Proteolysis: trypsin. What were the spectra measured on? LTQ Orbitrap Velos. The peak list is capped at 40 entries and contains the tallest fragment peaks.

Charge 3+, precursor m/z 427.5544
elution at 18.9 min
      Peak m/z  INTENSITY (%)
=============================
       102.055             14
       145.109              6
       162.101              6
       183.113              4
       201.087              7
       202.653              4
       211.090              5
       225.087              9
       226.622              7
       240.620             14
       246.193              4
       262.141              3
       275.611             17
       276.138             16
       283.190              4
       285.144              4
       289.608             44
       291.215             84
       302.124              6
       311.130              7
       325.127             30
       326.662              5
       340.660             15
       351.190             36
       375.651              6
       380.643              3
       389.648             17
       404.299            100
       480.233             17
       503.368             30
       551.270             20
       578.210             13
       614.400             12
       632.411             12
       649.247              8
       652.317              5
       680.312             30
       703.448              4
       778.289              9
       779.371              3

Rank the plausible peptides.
{"(+144.10)-S(+79.97)HEAEVLK(+144.10)": "99%"}

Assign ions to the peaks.
ion	m/z
y1	291.215
y2	404.299
y2 2+	202.653
y3	503.368
y4	632.411
y5	703.448
b2 2+	225.087
b3	578.210
b3 2+	289.608
b4	649.247
b4 2+	325.127
b5	778.289
b5 2+	389.648
y4-H2O	614.400
b2-H3PO4	351.190
b3-H3PO4	480.233
b3-H3PO4 2+	240.620
b4-H3PO4	551.270
b4-H3PO4 2+	276.138
b5-H3PO4	680.312
b5-H3PO4 2+	340.660
b5-H2O 2+	380.643
int(EA)	201.087
immonium E	102.055
cleaved tag	145.109

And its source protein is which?
Stathmin (STMN1, P16949), residues 63 to 70.

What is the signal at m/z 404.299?
At m/z 404.299: y2, corresponding to the last 2 residues (LK), charge 1+.

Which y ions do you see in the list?
y1, y2, y3, y4 and y5.